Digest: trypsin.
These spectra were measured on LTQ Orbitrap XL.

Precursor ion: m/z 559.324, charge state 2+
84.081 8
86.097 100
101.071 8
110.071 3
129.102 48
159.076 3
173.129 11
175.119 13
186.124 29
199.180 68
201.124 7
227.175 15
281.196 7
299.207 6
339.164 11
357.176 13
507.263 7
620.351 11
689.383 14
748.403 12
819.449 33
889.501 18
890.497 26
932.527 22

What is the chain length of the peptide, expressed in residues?
It contains 10 residues.

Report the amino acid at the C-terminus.
It is arginine (R).

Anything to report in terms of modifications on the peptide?
None.

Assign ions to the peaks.
175.119 (y1 +R), 507.263 (y4 +FQG), 620.351 (y5 +L), 748.403 (y6 +Q), 819.449 (y7 +A), 932.527 (y8 +L), 186.124 (b2 +GK), 299.207 (b3 +L), 281.196 (b3-H2O), 84.081 (immonium K-NH3), 86.097 (immonium L/I), 101.071 (immonium Q)

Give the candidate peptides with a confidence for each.
GKLAQLFQGR, good

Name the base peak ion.
The ion at m/z 86.097 is immonium L/I, corresponding to the immonium ion of leucine or isoleucine.

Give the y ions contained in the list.
y1, y4, y5, y6, y7 and y8.

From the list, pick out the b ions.
b2 and b3.